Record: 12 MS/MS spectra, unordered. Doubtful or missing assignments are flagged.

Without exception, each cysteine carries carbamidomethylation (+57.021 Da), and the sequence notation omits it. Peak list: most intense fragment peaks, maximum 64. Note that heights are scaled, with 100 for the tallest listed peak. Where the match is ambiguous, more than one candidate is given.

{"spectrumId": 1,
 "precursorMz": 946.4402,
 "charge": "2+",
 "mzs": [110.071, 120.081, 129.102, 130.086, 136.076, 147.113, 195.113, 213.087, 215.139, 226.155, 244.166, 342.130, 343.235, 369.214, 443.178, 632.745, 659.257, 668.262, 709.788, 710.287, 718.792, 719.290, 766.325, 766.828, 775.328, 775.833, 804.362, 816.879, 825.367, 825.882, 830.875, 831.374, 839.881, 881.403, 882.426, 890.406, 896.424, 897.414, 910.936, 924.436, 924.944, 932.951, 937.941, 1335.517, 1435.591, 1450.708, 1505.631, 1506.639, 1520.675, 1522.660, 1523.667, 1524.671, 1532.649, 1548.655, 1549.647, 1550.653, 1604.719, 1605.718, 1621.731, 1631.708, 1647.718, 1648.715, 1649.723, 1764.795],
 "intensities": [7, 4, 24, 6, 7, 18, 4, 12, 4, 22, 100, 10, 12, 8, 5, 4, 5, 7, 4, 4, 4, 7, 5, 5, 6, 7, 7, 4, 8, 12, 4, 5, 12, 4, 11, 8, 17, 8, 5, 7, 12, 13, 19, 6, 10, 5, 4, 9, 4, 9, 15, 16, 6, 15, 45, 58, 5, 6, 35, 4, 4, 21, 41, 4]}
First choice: LTKLSN(deam)EQFY(ph)EN(deam)VPK
Assignment confidence: 50%
Alternative assignments: LTKLS(ph)N(deam)EQ(deam)FYENVPK - 15%; LTKLS(ph)N(deam)EQFYEN(deam)VPK - 10%; LTKLS(ph)N(deam)EQFYENVPK as its M+1 isotope - 5%
Peak labels, assuming the first: {"Imm-F": 120.081, "y1-H2O": 129.102, "y1-NH3": 130.086, "Imm-Y": 136.076, "y1": 147.113, "b2": 215.139, "y2-H2O": 226.155, "y2": 244.166, "b3": 343.235, "y11(2+)": 718.792, "b12-H2O(2+)": 766.325, "b12-H2O(2+) 13C": 766.828, "b12(2+)": 775.328, "b12(2+) 13C": 775.833, "b12": 1549.647, "b12 13C": 1550.653, "b13": 1648.715, "b13 13C": 1649.723}

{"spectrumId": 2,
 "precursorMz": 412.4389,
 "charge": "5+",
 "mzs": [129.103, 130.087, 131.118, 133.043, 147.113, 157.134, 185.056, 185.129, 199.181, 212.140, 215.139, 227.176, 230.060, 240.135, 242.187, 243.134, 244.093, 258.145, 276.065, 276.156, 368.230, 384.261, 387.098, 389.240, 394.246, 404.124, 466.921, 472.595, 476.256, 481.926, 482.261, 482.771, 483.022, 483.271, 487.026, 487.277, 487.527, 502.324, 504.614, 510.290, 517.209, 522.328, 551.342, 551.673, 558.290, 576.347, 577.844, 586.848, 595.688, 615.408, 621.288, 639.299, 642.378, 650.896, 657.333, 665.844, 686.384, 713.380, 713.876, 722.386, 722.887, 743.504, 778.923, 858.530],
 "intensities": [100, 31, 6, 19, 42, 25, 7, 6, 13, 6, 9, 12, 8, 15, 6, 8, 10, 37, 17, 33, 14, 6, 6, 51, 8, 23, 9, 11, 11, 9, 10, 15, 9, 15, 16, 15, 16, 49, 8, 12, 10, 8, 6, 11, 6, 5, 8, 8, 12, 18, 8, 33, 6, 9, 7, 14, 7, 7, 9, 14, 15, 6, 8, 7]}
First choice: not identified

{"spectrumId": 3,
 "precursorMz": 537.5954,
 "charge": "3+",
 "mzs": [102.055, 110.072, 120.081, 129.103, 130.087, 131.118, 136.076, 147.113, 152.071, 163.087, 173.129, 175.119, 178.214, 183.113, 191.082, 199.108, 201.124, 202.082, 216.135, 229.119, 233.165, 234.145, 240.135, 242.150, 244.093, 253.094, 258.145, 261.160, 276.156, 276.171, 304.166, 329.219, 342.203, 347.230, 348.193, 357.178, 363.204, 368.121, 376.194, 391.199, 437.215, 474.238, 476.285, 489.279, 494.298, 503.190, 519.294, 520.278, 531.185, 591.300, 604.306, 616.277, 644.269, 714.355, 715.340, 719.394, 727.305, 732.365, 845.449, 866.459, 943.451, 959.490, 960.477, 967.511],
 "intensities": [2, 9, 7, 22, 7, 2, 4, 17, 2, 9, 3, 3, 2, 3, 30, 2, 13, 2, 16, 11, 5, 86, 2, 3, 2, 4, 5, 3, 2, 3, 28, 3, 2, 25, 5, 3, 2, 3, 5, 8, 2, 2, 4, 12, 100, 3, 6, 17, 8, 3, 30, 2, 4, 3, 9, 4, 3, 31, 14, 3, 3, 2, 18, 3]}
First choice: not identified

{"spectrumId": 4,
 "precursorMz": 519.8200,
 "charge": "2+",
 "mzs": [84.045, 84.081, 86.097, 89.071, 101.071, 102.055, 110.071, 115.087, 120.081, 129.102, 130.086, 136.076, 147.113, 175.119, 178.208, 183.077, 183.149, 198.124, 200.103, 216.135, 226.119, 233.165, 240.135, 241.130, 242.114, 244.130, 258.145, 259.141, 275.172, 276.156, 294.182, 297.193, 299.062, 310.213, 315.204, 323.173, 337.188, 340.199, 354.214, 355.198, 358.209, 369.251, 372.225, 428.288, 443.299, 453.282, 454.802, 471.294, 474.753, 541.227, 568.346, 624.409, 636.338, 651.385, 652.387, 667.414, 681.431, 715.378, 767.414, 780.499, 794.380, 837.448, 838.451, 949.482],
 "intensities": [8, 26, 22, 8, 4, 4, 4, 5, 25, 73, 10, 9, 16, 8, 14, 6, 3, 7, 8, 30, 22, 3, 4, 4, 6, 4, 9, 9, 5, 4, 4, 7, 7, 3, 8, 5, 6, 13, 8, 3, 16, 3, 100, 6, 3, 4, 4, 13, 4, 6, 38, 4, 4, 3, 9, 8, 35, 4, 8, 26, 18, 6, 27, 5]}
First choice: (ac)-SKVLPVPQK as its M+1 isotope
Assignment confidence: 90%
Mods: acetylation on the N-terminus | Monoisotopic mass: 1036.6281 Da
Peak labels: {"Imm-Q-NH3": 84.045, "Imm-K-NH3": 84.081, "Imm-L/I": 86.097, "Imm-Q": 101.071, "a1": 102.055, "y1-H2O": 129.102, "y1-NH3": 130.086, "y1": 147.113, "int(PQ-CO)": 198.124, "int(PQ)": 226.119, "b2-H2O": 240.135, "b2": 258.145, "y2": 275.172, "int(PVP)": 294.182, "int(VLP)": 310.213, "y3-H2O": 354.214, "y3-NH3": 355.198, "y3": 372.225, "y4-H2O": 453.282, "y8(2+)": 454.802, "y4": 471.294, "y5": 568.346, "y6": 681.431, "y7": 780.499}

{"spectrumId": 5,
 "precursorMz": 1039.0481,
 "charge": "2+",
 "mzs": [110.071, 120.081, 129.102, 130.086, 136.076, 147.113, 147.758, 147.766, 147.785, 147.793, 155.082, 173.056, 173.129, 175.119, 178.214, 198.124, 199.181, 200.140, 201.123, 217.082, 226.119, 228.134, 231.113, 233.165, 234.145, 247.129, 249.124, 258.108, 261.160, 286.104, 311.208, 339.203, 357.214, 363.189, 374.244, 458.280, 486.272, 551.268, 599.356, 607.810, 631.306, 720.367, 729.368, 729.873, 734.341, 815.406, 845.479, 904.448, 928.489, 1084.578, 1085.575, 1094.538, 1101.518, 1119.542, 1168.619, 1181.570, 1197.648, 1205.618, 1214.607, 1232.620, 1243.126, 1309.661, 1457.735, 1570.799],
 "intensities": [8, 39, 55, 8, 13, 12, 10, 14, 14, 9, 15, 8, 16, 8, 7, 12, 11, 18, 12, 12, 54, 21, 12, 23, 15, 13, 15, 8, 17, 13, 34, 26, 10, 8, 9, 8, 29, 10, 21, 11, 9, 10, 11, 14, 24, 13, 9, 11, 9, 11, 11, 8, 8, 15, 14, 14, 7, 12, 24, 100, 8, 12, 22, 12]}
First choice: none found

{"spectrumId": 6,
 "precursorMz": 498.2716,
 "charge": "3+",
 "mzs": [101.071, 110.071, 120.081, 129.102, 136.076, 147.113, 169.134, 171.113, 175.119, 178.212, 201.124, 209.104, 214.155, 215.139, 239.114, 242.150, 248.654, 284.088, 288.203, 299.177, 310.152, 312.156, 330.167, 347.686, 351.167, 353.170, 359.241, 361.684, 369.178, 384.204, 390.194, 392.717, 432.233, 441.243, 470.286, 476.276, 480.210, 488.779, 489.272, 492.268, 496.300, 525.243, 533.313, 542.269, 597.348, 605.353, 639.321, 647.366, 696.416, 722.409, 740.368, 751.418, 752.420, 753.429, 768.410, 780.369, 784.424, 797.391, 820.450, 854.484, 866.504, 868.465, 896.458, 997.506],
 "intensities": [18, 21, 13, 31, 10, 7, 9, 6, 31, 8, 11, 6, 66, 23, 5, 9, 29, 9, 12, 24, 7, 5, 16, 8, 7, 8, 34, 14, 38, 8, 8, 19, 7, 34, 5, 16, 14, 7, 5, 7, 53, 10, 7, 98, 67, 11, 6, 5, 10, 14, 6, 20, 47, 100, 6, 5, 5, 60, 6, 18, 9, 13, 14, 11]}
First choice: (ac)-LRN(deam)DPTGVTHAIR
Assignment confidence: 90%
Mods: acetylation on the N-terminus and deamidation on N3 | Monoisotopic mass: 1491.7794 Da
Peak labels: {"Imm-H": 110.071, "y1": 175.119, "int(VT)": 201.124, "int(HA)": 209.104, "int(TH)": 239.114, "y4(2+)": 248.654, "y2": 288.203, "y5(2+)": 299.177, "int(THA)": 310.152, "y3": 359.241, "b6-H2O(2+)": 361.684, "b7-H2O(2+)": 390.194, "y9(2+)": 476.276, "precursor-H2O(3+)": 492.268, "y4": 496.300, "y5": 597.348, "b5": 639.321, "y6": 696.416, "b6": 740.368, "y7": 753.429, "b7": 797.391, "y8": 854.484, "a8": 868.465, "b8": 896.458, "b9": 997.506}

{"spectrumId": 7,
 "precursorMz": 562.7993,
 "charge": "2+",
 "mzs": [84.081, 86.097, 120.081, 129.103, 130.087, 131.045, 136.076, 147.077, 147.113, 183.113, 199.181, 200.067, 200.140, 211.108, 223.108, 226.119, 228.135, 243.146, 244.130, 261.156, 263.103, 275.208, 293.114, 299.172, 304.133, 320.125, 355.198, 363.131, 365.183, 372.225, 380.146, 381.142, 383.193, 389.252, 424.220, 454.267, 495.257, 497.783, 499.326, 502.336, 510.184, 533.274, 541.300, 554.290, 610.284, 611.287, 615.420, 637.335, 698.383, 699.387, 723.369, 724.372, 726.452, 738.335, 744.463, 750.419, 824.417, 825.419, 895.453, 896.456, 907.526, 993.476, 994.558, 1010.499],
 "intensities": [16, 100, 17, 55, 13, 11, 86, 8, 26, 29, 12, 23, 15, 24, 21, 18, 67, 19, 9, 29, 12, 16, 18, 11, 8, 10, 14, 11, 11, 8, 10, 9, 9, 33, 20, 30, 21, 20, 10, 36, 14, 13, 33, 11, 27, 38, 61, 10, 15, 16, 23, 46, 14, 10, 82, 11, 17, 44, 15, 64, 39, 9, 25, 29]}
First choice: (ac)-SSYELINKK as its M+1 isotope
Assignment confidence: 90%
Mods: acetylation on the N-terminus | Monoisotopic mass: 1122.5921 Da
Peak labels: {"Imm-K-NH3": 84.081, "Imm-L/I": 86.097, "y1-H2O": 129.103, "y1-NH3": 130.087, "Imm-Y": 136.076, "y1": 147.113, "y2": 275.208, "y3-NH3": 372.225, "b3": 380.146, "y3": 389.252, "y7(2+)": 454.267, "y8(2+)": 497.783, "y4": 502.336, "y5": 615.420, "y6-H2O": 726.452, "y6": 744.463, "y7": 907.526, "y8": 994.558}

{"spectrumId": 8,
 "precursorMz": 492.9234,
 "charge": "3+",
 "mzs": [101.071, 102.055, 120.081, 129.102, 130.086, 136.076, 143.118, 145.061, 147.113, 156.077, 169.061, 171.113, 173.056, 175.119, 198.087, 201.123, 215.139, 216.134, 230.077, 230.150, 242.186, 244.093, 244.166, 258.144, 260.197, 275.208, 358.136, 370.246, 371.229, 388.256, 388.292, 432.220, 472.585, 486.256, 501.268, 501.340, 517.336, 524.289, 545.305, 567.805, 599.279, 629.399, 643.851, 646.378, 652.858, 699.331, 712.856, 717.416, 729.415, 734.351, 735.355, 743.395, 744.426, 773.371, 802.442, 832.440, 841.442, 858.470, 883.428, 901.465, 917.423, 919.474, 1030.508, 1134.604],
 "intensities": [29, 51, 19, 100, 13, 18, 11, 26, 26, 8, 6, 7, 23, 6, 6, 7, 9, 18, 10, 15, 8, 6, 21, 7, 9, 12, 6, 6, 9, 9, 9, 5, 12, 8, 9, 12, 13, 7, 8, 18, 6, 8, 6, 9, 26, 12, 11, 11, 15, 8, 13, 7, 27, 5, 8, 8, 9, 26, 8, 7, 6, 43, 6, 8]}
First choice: (ac)-EGLSKSDAEELKK as its M+1 isotope
Assignment confidence: 99%
Mods: acetylation on the N-terminus | Monoisotopic mass: 1474.7515 Da
Peak labels: {"Imm-E": 102.055, "y1-H2O": 129.102, "y1-NH3": 130.086, "y1": 147.113, "int(GLS)": 258.144, "y2": 275.208, "int(ELK)": 371.229, "y3": 388.292, "y4": 517.336, "y9(2+)": 524.289, "y10(2+)": 567.805, "y12-H2O(2+)": 643.851, "y5": 646.378, "y12(2+)": 652.858, "y6": 717.416, "y7": 832.440, "y8-H2O": 901.465, "y8": 919.474, "y10": 1134.604}

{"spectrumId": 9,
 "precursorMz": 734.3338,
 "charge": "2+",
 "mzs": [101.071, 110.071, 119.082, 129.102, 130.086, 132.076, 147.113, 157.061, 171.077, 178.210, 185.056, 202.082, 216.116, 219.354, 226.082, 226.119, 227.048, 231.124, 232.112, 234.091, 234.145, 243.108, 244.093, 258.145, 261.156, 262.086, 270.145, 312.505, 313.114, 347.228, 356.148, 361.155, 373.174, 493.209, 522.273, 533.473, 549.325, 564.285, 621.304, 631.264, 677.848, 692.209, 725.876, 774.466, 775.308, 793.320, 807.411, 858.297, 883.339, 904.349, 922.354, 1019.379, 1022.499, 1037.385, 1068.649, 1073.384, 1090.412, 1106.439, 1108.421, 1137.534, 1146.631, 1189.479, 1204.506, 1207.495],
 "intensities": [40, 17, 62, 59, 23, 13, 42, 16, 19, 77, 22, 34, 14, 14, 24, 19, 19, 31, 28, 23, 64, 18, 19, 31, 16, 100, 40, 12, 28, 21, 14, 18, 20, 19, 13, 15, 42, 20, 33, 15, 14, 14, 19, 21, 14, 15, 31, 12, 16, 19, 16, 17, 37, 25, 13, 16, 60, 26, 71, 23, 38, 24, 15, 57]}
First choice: unassigned

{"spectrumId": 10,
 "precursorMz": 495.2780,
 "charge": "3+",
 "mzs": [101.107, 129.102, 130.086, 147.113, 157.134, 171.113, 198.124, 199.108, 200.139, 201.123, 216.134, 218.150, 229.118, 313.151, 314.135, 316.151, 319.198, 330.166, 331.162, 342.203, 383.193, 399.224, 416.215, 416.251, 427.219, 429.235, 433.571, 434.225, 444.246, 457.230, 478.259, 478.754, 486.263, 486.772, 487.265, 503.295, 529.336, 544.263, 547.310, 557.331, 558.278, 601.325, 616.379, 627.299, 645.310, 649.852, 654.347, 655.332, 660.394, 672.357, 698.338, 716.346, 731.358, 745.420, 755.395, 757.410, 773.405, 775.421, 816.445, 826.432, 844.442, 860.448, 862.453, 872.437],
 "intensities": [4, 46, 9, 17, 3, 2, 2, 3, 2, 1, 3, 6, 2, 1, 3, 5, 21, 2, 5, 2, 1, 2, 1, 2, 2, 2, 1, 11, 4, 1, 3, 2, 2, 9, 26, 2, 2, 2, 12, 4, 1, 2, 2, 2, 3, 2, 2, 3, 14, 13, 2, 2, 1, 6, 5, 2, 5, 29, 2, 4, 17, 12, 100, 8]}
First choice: INYIVSFVIN(deam)TAK as its M+1 isotope
Assignment confidence: 75%
Alternative assignments: IN(deam)YIVSFVIN(deam)TAK - 15%
Deamidation and a 13C precursor both add about 1 Da.
Peak labels, assuming the first: {"Imm-K": 101.107, "y1-H2O": 129.102, "y1-NH3": 130.086, "y1": 147.113, "a2": 200.139, "y2-NH3": 201.123, "y2": 218.150, "int(IN(deam))": 229.118, "y3": 319.198, "int(IN(deam)T)": 330.166, "y4-H2O": 416.215, "int(VIN(deam)T)": 429.235, "y4": 434.225, "y5": 547.310}

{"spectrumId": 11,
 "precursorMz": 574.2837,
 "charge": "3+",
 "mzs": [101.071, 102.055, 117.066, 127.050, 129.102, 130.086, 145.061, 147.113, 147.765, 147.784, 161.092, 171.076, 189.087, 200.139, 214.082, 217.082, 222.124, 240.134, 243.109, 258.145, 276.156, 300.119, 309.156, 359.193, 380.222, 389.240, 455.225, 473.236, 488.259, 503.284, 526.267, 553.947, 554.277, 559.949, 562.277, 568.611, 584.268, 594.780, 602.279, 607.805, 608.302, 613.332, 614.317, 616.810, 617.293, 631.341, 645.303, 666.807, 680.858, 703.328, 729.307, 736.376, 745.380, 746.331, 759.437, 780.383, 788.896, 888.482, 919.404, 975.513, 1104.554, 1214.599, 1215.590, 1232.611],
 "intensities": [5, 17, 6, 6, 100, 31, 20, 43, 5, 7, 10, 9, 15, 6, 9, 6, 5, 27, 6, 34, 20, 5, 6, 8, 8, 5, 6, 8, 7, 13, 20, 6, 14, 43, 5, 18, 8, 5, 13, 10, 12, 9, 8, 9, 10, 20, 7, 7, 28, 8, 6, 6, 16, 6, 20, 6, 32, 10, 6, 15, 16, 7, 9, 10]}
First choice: (ac)-TSEKQESEKQNIEK as its M+1 isotope
Assignment confidence: 99%
Mods: acetylation on the N-terminus | Monoisotopic mass: 1718.8323 Da
Peak labels: {"Imm-Q": 101.071, "Imm-E": 102.055, "y1-H2O": 129.102, "y1-NH3": 130.086, "y1": 147.113, "int(SE-CO)": 189.087, "int(SE)": 217.082, "int(QN)": 243.109, "y2-H2O": 258.145, "y2": 276.156, "y6(2+)": 380.222, "y3": 389.240, "int(SEKQ)": 473.236, "y8(2+)": 488.259, "y4": 503.284, "y13(3+)": 526.267, "y10-H2O(2+)": 607.805, "y10-NH3(2+)": 608.302, "y5-H2O": 613.332, "y5-NH3": 614.317, "y10(2+)": 616.810, "y5": 631.341, "y11(2+)": 680.858, "y12-H2O(2+)": 736.376, "y12(2+)": 745.380, "y6": 759.437, "y13-NH3(2+)": 780.383, "y13(2+)": 788.896, "y7": 888.482, "y8": 975.513, "y9": 1104.554, "y10-H2O": 1214.599, "y10-NH3": 1215.590, "y10": 1232.611}

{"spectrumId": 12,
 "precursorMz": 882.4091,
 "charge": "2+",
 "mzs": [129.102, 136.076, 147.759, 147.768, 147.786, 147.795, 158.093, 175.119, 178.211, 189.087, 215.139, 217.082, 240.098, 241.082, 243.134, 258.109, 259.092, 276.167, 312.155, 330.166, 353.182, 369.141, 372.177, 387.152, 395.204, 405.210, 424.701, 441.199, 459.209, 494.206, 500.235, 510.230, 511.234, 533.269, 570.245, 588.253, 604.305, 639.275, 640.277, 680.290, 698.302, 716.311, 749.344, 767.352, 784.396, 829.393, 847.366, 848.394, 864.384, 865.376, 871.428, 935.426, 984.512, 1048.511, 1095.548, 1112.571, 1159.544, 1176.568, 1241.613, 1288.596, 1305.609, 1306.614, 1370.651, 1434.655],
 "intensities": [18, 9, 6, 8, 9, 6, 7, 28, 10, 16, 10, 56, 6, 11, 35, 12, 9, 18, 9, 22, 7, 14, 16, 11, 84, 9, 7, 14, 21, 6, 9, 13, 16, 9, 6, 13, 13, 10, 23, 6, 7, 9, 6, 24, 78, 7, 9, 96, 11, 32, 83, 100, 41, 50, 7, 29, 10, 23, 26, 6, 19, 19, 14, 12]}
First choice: no reliable match

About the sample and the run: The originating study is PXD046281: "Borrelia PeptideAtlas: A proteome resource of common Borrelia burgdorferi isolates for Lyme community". Sampled organism(s): Borreliella burgdorferi. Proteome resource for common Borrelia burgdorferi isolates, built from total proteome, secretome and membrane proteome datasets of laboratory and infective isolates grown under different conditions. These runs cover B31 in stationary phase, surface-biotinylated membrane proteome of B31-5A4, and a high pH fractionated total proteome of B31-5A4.